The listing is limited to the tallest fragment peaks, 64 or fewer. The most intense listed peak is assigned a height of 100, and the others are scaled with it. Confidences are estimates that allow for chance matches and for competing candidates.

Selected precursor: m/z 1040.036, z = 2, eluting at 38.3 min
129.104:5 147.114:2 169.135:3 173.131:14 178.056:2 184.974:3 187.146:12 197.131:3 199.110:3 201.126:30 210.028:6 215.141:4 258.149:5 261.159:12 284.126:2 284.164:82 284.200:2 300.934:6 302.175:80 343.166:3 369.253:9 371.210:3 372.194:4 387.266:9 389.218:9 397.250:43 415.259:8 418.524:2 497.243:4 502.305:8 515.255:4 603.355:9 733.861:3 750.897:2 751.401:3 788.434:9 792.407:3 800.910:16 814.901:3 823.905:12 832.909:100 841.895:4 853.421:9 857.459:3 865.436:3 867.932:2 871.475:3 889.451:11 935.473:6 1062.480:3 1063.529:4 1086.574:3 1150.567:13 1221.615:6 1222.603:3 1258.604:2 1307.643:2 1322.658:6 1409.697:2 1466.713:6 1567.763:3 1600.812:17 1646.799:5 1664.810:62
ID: TVTIPTGSTASQM[Oxidation]GQTLQNK - very strong
Modifications: oxidation on M13
Calculated monoisotopic mass: 2078.0314 Da
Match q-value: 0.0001
Precursor neutral mass: 2078.057 Da
Residues the ladder does not order: T1-V2, G14-Q15
Identified fragments: 129.104 is y1-H2O | 147.114 is y1 | 173.131 is a2 | 187.146 is int. TI-CO | 197.131 is int. TI-H2O | 199.110 is int. PT | 201.126 is b2 | 215.141 is int. TI | 261.159 is y2 | 284.164 is b3-H2O | 302.175 is b3 | 343.166 is int. PTGS | 371.210 is y3-H2O | 372.194 is y3-NH3 | 387.266 is a4 | 389.218 is y3 | 397.250 is b4-H2O | 415.259 is b4 | 502.305 is y4 | 515.255 is int. PTGSTA | 603.355 is y5 | 733.861 is y14++ | 788.434 is y7 | 800.910 is y16-CH4SO++ | 823.905 is y16-H2O++ | 832.909 is y16++ | 871.475 is y8-CH4SO | 889.451 is y17++ | 935.473 is y8 | 1063.529 is y9 | 1086.574 is y10-CH4SO | 1150.567 is y10 | 1221.615 is y11 | 1322.658 is y12 | 1409.697 is y13 | 1466.713 is y14 | 1567.763 is y15 | 1600.812 is y16-CH4SO | 1646.799 is y16-H2O | 1664.810 is y16

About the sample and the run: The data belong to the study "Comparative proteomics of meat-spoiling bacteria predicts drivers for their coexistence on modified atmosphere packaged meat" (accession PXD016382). Recorded for this sample: material: bacterial cells; medium: meat simulation medium; time: exponential growth phase. The protein sample was treated with trypsin for digestion. MS2 spectra: HCD, acquired on Q Exactive HF-X.